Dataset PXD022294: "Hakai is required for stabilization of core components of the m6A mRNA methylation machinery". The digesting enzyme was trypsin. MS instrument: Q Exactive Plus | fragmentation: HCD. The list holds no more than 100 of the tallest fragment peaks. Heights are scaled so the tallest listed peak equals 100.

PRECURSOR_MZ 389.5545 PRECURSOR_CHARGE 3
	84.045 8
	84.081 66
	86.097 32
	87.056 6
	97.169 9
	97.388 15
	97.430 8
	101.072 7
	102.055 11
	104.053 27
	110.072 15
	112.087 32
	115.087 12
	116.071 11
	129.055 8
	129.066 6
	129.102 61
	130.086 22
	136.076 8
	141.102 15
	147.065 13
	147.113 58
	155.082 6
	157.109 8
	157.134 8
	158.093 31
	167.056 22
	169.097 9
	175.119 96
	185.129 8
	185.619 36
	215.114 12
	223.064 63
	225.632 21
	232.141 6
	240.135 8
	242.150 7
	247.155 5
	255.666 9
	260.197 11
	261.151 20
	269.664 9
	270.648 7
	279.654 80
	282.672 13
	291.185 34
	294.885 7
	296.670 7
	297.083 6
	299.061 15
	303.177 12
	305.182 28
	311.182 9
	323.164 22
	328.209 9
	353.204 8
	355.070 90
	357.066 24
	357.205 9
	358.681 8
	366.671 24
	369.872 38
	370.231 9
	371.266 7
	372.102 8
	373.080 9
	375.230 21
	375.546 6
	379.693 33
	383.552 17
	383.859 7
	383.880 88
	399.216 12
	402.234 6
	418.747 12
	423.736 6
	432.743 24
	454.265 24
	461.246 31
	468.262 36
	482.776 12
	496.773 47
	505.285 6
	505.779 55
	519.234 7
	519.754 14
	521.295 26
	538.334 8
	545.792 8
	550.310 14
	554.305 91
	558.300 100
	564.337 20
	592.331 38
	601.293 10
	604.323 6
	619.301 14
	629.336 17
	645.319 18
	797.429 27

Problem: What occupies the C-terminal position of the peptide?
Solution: R = arginine.

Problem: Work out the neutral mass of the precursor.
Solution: Result 1165.642 Da; calc: (m/z − 1.00728) × 3.

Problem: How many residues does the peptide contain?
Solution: Its length is 12 residues.

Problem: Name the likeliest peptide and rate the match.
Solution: RGRPAAPASAGR
Confidence: firm

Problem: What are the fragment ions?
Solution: 101.07 (internal-AG-CO) | 112.09 (Imm-R-NH3) | 129.07 (internal-AG) | 141.10 (internal-PA-CO) | 157.11 (y1-H2O) | 158.09 (y1-NH3) | 169.10 (internal-PA) | 175.12 (y1) | 185.62 (b3++) | 215.11 (y2-NH3) | 225.63 (b4-NH3++) | 232.14 (y2) | 240.14 (internal-PAA) | 261.15 (b5-NH3++) | 269.66 (b5++) | 270.65 (y6-H2O++) | 279.65 (y6++) | 296.67 (b6-NH3++) | 303.18 (y3) | 305.18 (b6++) | 311.18 (internal-GRP) | 353.20 (b3-NH3) | 370.23 (b3) | 383.55 (precursor-H2O+++) | 383.88 (precursor-NH3+++) | 399.22 (y9++) | 423.74 (b9-H2O++) | 432.74 (b9++) | 461.25 (y5) | 468.26 (b10++) | 496.77 (b11++) | 505.78 (y11++) | 521.30 (b5-NH3) | 558.30 (y6) | 592.33 (b6-NH3) | 629.34 (y7) | 797.43 (y9)

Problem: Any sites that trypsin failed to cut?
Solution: Yes, 1: after R1.

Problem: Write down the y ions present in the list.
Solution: y1, y2, y3, y5, y6, y7, y9 and y11.

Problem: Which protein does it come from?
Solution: Protein DEK (Dek, Q8T0D3), residues 494 to 505 (not unique: other genes encoding it, 1).